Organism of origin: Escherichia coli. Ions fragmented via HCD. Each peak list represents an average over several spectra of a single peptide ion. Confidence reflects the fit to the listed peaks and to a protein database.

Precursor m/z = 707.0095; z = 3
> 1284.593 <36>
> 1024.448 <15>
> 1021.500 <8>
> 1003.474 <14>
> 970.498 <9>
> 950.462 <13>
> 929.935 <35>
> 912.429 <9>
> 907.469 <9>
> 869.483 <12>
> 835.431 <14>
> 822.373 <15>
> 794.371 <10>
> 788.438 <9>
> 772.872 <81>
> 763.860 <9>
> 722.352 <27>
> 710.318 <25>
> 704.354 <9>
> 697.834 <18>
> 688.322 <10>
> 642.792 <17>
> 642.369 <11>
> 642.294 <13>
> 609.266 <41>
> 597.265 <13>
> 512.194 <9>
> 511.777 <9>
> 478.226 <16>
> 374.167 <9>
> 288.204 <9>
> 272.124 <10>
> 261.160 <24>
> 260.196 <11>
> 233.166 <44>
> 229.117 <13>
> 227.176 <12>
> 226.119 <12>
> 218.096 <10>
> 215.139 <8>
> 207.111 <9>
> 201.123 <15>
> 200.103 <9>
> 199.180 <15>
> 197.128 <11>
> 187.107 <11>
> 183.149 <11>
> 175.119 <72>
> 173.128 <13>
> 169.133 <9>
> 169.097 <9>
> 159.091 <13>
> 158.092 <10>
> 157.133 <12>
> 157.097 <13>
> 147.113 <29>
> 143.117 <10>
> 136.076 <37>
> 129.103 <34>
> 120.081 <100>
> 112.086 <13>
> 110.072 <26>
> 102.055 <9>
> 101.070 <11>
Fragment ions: imm(F) = 120.081; y1 = 175.119; a2 = 233.166; y5 = 609.266; imm(Y) = 136.076; b11 = 1284.593; y16^2 = 929.935; y6 = 722.352; b2 = 261.160; y4 = 478.226; b7 = 822.373; internal II-28 = 199.180; internal DI-28 = 201.123; y17^2 = 1003.474; y7 = 835.431; internal DI = 229.117; y8 = 950.462; b5 = 597.265; imm(R-17) = 112.086; internal II = 227.176; internal PQ = 226.119; imm(Q) = 101.070; a7 = 794.371; y1-17 = 158.092; internal PQLYAD = 688.322; imm(E) = 102.055; internal AQ = 200.103; y3-17 = 374.167; y9 = 1021.500
First choice: LFAQDPQLYADIIMSSER plus a sodium ion in place of a proton (+21.982 Da), site not determined
ID confidence: high, 99%
Competing matches: none